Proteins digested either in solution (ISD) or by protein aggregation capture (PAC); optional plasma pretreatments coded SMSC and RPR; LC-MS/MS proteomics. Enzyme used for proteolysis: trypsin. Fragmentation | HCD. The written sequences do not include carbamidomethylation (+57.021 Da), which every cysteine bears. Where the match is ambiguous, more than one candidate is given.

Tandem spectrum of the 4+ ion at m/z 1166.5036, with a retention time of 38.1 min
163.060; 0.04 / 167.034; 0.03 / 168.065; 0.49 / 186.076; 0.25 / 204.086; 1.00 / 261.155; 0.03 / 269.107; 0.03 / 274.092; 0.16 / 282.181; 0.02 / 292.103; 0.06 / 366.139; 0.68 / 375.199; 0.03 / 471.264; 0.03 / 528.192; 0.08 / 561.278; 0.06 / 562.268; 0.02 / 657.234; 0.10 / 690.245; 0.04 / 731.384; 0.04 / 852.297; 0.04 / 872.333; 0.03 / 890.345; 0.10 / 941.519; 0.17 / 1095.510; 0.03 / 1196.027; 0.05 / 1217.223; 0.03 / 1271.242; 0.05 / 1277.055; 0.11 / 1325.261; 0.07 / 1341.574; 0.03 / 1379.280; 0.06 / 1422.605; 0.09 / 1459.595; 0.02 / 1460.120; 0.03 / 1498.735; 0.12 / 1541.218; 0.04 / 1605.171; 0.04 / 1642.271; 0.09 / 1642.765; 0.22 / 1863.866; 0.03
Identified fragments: no assignments
Rank 1: unassigned
Neutral mass: 4661.985 Da